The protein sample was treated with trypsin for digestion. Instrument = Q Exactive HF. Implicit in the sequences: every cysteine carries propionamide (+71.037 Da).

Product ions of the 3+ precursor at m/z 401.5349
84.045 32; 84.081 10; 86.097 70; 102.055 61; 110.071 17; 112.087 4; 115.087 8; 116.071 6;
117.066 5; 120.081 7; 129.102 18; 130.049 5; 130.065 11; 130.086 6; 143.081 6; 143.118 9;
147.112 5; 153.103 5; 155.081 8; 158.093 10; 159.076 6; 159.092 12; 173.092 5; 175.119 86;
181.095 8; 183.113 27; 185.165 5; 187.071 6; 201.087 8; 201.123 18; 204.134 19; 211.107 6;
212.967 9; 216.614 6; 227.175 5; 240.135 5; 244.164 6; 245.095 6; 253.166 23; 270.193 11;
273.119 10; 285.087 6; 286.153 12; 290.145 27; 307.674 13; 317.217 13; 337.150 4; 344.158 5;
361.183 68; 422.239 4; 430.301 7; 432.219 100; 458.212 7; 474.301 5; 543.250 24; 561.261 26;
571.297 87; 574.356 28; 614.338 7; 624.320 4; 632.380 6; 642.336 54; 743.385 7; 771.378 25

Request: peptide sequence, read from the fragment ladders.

The uncharged mass of the precursor at m/z 401.5349 (3+) is 1201.583 Da.

Series: y; read from: C-terminus; start: water plus a proton (19.018):
y1 175.119: +156.101 = R
y2 290.145: +115.026 = D
y3 361.183: +71.038 = A
y4 432.219: +71.036 = A
y5 561.261: +129.042 = E
Last y ion to whole peptide (MH+): 641.33 = residues not identified by this step

The b ions, taken from the N-terminus, build up from a proton (1.007):
b2 270.193: +269.186 = a gap consistent with L/I + R
b4 571.297: +301.104 = a gap consistent with D + W
b5 642.336: +71.039 = A
b6 771.378: +129.042 = E

From these steps alone: <269.186><301.104>AEAADR.

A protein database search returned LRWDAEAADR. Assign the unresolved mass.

The gap of 269.186 is LR, calculated 269.185.
The gap of 301.104 is WD, calculated 301.106.
Its calculated mass is 1201.584 Da, and the precursor gives 1201.583.

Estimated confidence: 99%
Fragment assignments: 84.045 imm. E-H2O; 86.097 imm. L/I; 102.055 imm. E; 112.087 imm. R-NH3; 115.087 internal AA-CO; 143.081 internal AA; 158.093 y1-NH3; 159.076 internal DA-CO; 159.092 imm. W; 173.092 internal AE-CO; 175.119 y1; 181.095 y3²⁺; 187.071 internal DA; 201.087 internal AE; 216.614 y4²⁺; 253.166 b2-NH3; 270.193 b2; 273.119 y2-NH3; 286.153 b4²⁺; 290.145 y2; 344.158 y3-NH3; 361.183 y3; 432.219 y4; 458.212 internal RWD; 543.250 y5-H2O; 561.261 y5; 571.297 b4; 614.338 a5; 624.320 b5-H2O; 642.336 b5; 743.385 a6; 771.378 b6